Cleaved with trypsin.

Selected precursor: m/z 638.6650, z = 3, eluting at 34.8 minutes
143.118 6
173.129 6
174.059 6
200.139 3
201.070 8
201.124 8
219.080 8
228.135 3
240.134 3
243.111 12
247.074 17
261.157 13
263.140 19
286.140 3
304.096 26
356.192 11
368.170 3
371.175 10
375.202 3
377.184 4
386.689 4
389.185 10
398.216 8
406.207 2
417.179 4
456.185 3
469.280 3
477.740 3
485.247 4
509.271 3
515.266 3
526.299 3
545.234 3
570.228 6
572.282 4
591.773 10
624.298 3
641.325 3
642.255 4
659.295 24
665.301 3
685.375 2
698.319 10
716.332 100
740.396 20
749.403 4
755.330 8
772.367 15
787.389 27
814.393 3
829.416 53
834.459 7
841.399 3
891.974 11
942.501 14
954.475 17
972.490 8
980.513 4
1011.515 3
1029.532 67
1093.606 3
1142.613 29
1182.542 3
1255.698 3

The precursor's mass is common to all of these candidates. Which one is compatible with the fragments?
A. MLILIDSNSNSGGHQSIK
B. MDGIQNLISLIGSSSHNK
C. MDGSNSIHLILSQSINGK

Which one? B, MDGIQNLISLIGSSSHNK.

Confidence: almost certain
Labelled peaks:
716.332  y7
1029.532  y10
829.416  y8
1142.613  y11
304.096  b3
740.396  y14-18(2+)
247.074  b2
954.475  b9-18
772.367  b7
942.501  y9
261.157  y2
243.111  int QN
356.192  int IQN
891.974  y17(2+)
389.185  a4
698.319  y7-18
201.124  int IS
972.490  b9
398.216  y3
755.330  b7-17
219.080  a2
834.459  y16(2+)
173.129  int IS-28
749.403  y14(2+)
485.247  y4
572.282  y5
417.179  b4
642.255  b6-17
228.135  int NL
1255.698  y12
469.280  int IQNL
545.234  b5
515.266  y10(2+)
286.140  int DGI
1011.515  y10-18
200.139  int NL-28
406.207  y8-18(2+)
685.375  y13(2+)